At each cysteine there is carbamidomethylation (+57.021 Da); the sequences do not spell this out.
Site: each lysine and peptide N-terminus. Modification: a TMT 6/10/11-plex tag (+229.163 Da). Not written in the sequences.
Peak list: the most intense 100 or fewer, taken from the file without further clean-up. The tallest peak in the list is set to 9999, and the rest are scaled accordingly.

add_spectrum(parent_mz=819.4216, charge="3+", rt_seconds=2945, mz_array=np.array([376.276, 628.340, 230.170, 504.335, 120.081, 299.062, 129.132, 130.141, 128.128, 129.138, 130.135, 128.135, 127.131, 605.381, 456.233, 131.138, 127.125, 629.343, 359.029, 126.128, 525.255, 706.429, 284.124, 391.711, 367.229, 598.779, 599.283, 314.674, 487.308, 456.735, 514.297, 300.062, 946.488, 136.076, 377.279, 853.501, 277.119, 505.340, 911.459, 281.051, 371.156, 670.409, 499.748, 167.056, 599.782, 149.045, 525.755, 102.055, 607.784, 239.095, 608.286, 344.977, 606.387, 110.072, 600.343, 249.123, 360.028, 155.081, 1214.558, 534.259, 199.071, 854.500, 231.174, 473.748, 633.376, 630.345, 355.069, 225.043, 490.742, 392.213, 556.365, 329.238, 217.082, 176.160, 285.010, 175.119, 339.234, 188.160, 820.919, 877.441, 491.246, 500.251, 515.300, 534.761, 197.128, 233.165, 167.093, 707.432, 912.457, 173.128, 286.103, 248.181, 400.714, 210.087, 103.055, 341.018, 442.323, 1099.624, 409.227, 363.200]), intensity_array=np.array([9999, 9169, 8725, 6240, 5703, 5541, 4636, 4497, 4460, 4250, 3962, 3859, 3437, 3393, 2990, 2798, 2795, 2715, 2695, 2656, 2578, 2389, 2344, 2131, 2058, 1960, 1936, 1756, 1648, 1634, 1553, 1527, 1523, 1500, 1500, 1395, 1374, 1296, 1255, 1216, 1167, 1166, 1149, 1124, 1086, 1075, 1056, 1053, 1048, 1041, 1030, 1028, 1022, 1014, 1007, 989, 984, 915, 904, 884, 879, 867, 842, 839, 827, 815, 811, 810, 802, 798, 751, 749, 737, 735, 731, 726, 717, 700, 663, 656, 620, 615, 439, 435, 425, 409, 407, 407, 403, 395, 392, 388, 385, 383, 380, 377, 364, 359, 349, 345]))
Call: HFNPGESSEIFEFTTQK
Posterior probability: 99%
Modified residues: only the fixed ones
Formula: C106[13C]8H168N24[15N]2O34
Theoretical neutral mass: 2455.2425 Da
Backbone bonds with an ion: 13 of 16
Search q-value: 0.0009
Source protein: Voltage-dependent calcium channel gamma-1 subunit (Cacng1, O70578)
Location: 86-102
Species: Mus musculus
Precursor neutral mass: 2455.243 Da
Explained peaks: 102.055 is imm E; 110.072 is imm H; 120.081 is imm F; 126.128 is tag reporter; 127.125 is tag reporter; 127.131 is tag reporter; 128.128 is tag reporter; 128.135 is tag reporter; 129.132 is tag reporter; 129.138 is tag reporter; 130.135 is tag reporter; 130.141 is tag reporter; 131.138 is tag reporter; 155.081 is PG internal; 199.071 is ES-H2O internal; 217.082 is ES internal; 230.170 is tag ion; 231.174 is tag ion M+1; 249.123 is FT internal; 277.119 is FE internal; 284.124 is PGE internal; 314.674 is b3++; 339.234 is a1; 363.200 is b4++; 367.229 is b1; 371.156 is PGES internal; 376.276 is y1; 377.279 is y1 M+1; 391.711 is b5++; 392.213 is b5++ M+1; 456.233 is b6++; 456.735 is b6++ M+1; 487.308 is y2-NH3; 490.742 is b7-H2O++; 491.246 is b7-H2O++ M+1; 499.748 is b7++; 500.251 is b7++ M+1; 504.335 is y2; 505.340 is y2 M+1; 514.297 is b2; 515.300 is b2 M+1; 534.259 is b8-H2O++; 534.761 is b8-H2O++ M+1; 598.779 is b9-H2O++; 599.283 is b9-H2O++ M+1; 599.782 is b9-H2O++ M+2; 600.343 is a3; 605.381 is y3; 606.387 is y3 M+1; 607.784 is b9++; 608.286 is b9++ M+1; 628.340 is b3; 629.343 is b3 M+1; 630.345 is b3 M+2; 706.429 is y4; 707.432 is y4 M+1; 853.501 is y5; 854.500 is y5 M+1; 911.459 is b6; 912.457 is b6 M+1; 1214.558 is b9

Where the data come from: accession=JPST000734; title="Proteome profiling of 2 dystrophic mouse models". The sample originates from Mus musculus. The sample: strain: C57BL/6 background; material: tibialis anterior muscle; health: mixed: healthy and Duchenne muscular dystrophy models; multiplexed genotypes: wild type, mdx, mdx52 (3 mice each); fraction: IEF fraction 72. Proteolysis was carried out with trypsin. MS instrument: Q Exactive | fragmentation: HCD.